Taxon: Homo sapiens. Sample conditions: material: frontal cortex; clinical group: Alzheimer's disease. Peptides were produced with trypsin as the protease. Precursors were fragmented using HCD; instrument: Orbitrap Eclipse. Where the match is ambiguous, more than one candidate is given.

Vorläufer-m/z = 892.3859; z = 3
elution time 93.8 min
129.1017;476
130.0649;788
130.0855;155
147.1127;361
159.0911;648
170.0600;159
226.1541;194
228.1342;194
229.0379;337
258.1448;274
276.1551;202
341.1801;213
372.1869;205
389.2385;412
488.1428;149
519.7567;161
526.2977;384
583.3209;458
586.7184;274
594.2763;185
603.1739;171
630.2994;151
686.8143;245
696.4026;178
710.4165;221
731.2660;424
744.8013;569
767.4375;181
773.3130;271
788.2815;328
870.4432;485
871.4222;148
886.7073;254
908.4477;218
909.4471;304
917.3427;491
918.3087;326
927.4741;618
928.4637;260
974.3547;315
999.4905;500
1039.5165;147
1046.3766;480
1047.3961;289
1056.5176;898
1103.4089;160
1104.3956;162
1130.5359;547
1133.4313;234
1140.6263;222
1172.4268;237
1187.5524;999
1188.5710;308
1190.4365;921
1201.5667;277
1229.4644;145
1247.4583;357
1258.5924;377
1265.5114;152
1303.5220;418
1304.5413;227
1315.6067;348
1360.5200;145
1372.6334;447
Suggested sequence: KPDC(cam)DDWESGLNAMEC(cam)ALH(cam)LEK
Posterior probability: 70%
Neutral mass: 2674.136 Da
Fragment assignments: 1187.5524 = y9, 1190.4365 = b10, 1056.5176 = y8, 159.0911 = immonium W, 927.4741 = y7, 744.8013 = b13^2, 917.3427 = b7, 1046.3766 = b8, 129.1017 = y1-H2O, 583.3209 = y4, 1372.6334 = y11, 731.2660 = b6, 1303.5220 = b11, 389.2385 = y3, 1258.5924 = y10, 147.1127 = y1, 909.4471 = y7-H2O, 258.1448 = y2-H2O, 586.7184 = b10-H2O^2, 886.7073 = precursor-NH3^3, 686.8143 = y11^2, 1172.4268 = b10-H2O, 1133.4313 = b9, 341.1801 = b3, 372.1869 = internal SGLN, 276.1551 = y2, 228.1342 = internal LN, 226.1541 = b2, 594.2763 = y9^2, 767.4375 = y6, 696.4026 = y5, 603.1739 = internal PDC(cam)DD, 519.7567 = y8-H2O^2, 130.0855 = y1-NH3, 1265.5114 = y21-NH3^2, 488.1428 = internal PDC(cam)D